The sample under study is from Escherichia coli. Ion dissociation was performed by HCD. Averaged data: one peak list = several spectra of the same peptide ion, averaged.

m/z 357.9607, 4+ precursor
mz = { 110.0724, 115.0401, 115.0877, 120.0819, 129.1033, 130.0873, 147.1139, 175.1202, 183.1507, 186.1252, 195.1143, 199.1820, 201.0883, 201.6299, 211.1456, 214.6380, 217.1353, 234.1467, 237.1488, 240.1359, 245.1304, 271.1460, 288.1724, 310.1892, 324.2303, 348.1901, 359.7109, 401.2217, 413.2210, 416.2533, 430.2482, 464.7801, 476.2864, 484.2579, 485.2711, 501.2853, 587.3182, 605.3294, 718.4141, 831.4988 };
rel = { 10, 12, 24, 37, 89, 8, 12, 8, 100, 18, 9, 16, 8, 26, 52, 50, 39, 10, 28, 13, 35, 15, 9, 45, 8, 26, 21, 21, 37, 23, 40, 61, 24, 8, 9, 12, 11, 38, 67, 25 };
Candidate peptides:
- GKPFAPLLEKNSK [99%]
Modified residues: none | Chemical formula: C66H109N17O18 | Calculated mass: 1427.8136 Da | Explained intensity: 77% | Bonds covered: 10 of 12 | Taxon: Escherichia coli
Identified fragments: [(147.1139, "y1"), (234.1467, "y2"), (348.1901, "y3"), (476.2864, "y4"), (605.3294, "y5"), (718.4141, "y6"), (359.7109, "y6^2"), (831.4988, "y7"), (416.2533, "y7^2"), (464.7801, "y8^2"), (310.1892, "y8^3"), (186.1252, "b2"), (430.2482, "b4"), (501.2853, "b5"), (129.1033, "y1-H2O"), (130.0873, "y1-NH3"), (587.3182, "y5-H2O"), (413.2210, "b4-NH3"), (484.2579, "b5-NH3"), (183.1507, "int(PL-CO)"), (211.1456, "int(PL)"), (217.1353, "int(PF-CO)"), (245.1304, "int(PF)"), (324.2303, "int(PLL)"), (485.2711, "int(LEKN)"), (120.0819, "imm. F")]